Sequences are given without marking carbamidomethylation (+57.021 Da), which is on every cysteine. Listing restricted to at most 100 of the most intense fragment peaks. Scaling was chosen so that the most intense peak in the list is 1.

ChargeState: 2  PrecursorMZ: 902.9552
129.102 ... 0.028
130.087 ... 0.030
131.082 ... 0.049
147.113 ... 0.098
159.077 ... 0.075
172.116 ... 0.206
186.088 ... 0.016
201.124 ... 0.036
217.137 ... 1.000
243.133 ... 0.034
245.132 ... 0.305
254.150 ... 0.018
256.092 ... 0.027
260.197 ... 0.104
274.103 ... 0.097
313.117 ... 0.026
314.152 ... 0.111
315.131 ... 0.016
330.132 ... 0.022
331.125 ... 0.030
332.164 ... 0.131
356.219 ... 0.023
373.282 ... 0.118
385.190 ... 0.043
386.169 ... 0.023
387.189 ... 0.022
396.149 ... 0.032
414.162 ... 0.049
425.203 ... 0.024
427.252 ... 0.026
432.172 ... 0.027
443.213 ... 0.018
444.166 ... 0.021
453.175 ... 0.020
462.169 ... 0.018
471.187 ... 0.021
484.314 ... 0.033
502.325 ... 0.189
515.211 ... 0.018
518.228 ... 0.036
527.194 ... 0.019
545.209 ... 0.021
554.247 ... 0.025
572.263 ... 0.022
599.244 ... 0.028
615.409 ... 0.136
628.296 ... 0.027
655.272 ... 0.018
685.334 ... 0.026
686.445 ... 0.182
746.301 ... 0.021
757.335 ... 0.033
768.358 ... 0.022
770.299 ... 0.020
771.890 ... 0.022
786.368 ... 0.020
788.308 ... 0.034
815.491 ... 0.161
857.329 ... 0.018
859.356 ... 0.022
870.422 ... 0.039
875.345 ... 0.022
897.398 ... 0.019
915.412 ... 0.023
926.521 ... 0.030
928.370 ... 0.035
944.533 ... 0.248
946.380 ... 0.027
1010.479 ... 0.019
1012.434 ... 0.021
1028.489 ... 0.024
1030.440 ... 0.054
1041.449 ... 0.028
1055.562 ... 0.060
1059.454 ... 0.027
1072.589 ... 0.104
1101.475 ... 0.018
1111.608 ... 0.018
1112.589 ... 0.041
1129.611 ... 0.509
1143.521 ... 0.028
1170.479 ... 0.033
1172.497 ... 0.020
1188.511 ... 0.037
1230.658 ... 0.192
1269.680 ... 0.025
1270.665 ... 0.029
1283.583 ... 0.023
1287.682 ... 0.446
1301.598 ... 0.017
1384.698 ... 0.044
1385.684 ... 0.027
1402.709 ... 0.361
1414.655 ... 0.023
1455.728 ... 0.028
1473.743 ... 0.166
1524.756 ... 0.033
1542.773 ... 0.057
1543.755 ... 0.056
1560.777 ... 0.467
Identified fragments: 147.113 y1 +K, 260.197 y2 +L, 373.282 y3 +L, 502.325 y4 +E, 615.409 y5 +L, 686.445 y6 +A, 815.491 y7 +E, 944.533 y8 +E, 1072.589 y9 +Q, 1129.611 y10 +G, 1230.658 y11 +T, 1287.682 y12 +G, 1402.709 y13 +D, 1473.743 y14 +A, 1560.777 y15 +S, 245.132 b2 +MI, 332.164 b3 +S, 518.228 b5 +AD, 129.102 y1-H2O, 130.087 y1-NH3, 484.314 y4-H2O, 926.521 y8-H2O, 1055.562 y9-NH3, 1111.608 y10-H2O, 1112.589 y10-NH3, 1269.680 y12-H2O, 1270.665 y12-NH3, 1384.698 y13-H2O, 1385.684 y13-NH3, 1455.728 y14-H2O, 1542.773 y15-H2O, 1543.755 y15-NH3, 771.890 y15-H2O 2+, 314.152 b3-H2O, 385.190 b4-H2O, 1172.497 b12-H2O, 217.137 a2, 131.082 int(SA-CO), 159.077 int(SA), 186.088 int(GQ), 201.124 int(IS), 243.133 int(LE), 256.092 int(SAD-H2O), 274.103 int(SAD), 315.131 int(GQE), 330.132 int(EEA), 331.125 int(SADG), 356.219 int(LEL), 387.189 int(ISAD), 443.213 int(EEAL)
Ranking: {"MISADGTGQEEALELLK": "99%"}
Mods: none
Chemical formula: C76H129N19O29S
Error: +1.9 ppm
Bond coverage: 15 of 16
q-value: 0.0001
Protein match: Transcription elongation factor (LOC113500941, A0A7E5WB76)
Taxon: Trichoplusia ni
Observed mass: 1803.896 Da

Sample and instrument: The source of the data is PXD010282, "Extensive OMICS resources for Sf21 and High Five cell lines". Species in the dataset: Spodoptera frugiperda and Trichoplusia ni. Protease for the digest: trypsin. Fragment m/z values are singly charged equivalents where a charge could be assigned, and as recorded otherwise.